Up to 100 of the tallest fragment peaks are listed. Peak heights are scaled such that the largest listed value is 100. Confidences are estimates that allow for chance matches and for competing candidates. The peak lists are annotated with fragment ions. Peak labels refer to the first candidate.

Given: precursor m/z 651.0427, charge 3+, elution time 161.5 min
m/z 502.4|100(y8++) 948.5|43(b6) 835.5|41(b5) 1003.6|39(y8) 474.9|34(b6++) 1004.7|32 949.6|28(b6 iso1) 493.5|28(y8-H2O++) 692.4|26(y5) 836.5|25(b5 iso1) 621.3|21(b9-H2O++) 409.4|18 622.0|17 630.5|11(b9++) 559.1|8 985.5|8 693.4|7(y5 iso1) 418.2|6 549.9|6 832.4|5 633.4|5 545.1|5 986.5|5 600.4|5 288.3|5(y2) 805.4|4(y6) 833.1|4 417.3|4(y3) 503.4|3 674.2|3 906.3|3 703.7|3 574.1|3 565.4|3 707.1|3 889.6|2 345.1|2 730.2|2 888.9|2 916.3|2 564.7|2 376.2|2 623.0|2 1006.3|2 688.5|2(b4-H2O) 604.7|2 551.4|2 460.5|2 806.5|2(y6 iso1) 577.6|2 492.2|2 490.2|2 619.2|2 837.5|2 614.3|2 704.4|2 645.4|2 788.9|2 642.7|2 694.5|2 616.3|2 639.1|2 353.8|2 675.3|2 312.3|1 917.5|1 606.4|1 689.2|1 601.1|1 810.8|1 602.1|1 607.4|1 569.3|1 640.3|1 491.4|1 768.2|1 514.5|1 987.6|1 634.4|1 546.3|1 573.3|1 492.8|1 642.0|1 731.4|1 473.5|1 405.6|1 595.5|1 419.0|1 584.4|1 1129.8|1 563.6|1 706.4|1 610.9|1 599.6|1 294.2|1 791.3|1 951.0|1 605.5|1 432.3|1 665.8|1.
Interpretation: (+229.16)-VYLTEIPTIFQELR
Match probability: 99%
Molecular formula: C89[13C]4H148N19[15N]O25 | Monoisotopic mass: 1950.1029 Da | Precursor mass error: +1.7 ppm | Share of listed intensity explained: 63% | Cleavages seen: 6 of 13 | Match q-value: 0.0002 | Taxon: Paratrimastix pyriformis | Residues the ladder does not order: V1-E5, P7-T8, F10-Q11, L13-R14

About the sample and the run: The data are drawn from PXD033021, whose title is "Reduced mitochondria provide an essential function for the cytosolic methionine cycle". Source species: Paratrimastix pyriformis. Conditions of this sample: material: cells; tmt channels: differential centrifugation subcellular fractions (LOPIT). Cleaved with trypsin. The peptide ions were fragmented by CID; the mass spectrometer was Orbitrap Fusion. The fragment scans are low resolution (about ±0.5 m/z).